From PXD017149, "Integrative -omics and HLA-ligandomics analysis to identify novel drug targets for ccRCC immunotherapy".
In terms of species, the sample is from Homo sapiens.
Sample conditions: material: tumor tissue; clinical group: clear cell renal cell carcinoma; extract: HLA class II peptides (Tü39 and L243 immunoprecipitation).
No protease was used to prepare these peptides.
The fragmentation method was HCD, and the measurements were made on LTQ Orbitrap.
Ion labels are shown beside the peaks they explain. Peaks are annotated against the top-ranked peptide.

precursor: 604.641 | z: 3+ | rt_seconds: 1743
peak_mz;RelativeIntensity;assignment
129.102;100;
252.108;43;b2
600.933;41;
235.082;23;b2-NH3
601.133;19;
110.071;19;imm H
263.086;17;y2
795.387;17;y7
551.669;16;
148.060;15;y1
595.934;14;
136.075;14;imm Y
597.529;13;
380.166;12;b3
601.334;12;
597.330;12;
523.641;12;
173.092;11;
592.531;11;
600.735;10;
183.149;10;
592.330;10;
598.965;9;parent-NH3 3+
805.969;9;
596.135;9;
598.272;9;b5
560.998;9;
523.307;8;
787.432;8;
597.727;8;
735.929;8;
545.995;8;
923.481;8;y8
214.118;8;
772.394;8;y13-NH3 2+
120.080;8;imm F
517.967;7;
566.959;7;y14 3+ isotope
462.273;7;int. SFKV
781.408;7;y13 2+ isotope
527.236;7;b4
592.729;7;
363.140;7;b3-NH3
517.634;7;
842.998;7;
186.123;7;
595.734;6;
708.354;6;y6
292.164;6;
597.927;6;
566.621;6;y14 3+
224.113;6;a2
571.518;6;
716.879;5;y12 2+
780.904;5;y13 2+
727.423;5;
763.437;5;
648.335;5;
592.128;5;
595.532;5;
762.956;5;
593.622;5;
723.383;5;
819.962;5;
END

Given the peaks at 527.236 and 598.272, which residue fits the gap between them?
The spacing comes out at 71.036. That corresponds to alanine (A), residue mass 71.037.

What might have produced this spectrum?
NHQFAKYKSFKVADE, very strong, 99%